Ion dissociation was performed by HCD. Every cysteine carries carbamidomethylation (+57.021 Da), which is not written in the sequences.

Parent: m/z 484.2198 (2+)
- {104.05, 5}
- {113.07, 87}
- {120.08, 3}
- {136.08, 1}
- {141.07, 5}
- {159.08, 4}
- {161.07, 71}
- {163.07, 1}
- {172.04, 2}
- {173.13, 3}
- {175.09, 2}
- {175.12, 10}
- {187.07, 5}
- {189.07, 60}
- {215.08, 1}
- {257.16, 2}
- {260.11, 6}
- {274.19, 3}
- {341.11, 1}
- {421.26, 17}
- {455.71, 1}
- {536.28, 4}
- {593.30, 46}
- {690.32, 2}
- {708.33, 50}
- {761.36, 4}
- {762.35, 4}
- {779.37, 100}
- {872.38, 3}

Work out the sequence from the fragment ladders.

The precursor at m/z 484.2198, charge 2+, has a neutral mass of 966.425 Da.

y ions in order from the C-terminus, measured from water plus a proton (19.018):
y1 175.12: +156.10 = R
y2 274.19: +99.07 = V
y3 421.26: +147.07 = F
y4 536.28: +115.02 = D
y5 593.30: +57.02 = G
y6 708.33: +115.03 = D
y7 779.37: +71.04 = A
Step from the last y ion to MH+: 188.06 = a gap, perhaps G + M, or S + T

b ladder, read from the N-terminal end, beginning with a proton (1.007):
b2 189.07: +188.06 = a gap, perhaps G + M, or S + T
b3 260.11: +71.04 = A

That gives [188.06]ADGDFVR; these steps do not settle the rest.

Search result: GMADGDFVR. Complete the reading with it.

188.06 = GM (calculated 188.062)
Calculated mass 966.423 Da; observed 966.425 Da.

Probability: 99%
Marked peaks: 175.12 y1; 274.19 y2; 421.26 y3; 536.28 y4; 593.30 y5; 708.33 y6; 779.37 y7; 455.71 y8^2+; 189.07 b2; 260.11 b3; 257.16 y2-NH3; 690.32 y6-H2O; 761.36 y7-H2O; 762.35 y7-NH3; 161.07 a2; 159.08 internal AD-CO; 187.07 internal AD; 104.05 immonium M; 120.08 immonium F